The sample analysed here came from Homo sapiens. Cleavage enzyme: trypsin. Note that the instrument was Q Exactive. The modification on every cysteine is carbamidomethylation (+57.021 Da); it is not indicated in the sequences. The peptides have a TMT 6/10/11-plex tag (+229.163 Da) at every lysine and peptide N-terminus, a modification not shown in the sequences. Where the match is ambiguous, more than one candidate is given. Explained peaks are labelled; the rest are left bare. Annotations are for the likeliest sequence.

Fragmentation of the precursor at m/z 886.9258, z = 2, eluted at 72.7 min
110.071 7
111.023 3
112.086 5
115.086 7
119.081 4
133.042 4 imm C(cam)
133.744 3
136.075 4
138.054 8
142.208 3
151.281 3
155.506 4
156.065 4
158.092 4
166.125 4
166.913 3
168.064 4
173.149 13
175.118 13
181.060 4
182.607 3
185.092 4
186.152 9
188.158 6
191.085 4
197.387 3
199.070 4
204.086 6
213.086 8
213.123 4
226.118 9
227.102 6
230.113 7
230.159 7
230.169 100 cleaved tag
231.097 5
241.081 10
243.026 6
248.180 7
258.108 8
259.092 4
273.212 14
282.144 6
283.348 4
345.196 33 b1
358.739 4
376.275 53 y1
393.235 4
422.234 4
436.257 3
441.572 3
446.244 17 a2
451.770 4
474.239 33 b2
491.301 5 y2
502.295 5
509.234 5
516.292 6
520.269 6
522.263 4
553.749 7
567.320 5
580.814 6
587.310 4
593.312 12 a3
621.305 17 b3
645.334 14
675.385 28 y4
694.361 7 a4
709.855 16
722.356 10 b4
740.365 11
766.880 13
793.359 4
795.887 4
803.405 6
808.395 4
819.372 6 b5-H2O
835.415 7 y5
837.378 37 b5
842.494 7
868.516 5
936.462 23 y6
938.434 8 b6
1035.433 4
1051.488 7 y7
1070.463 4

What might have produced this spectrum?
  DEFTN(+0.98)TCPSDK (near certain, 99%)

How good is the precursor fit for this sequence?
Referenced to the computed m/z of 886.9243, the error is +1.7 ppm.

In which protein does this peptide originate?
Chloride intracellular channel protein 4 (CLIC4, Q9Y696), residues 228 to 238.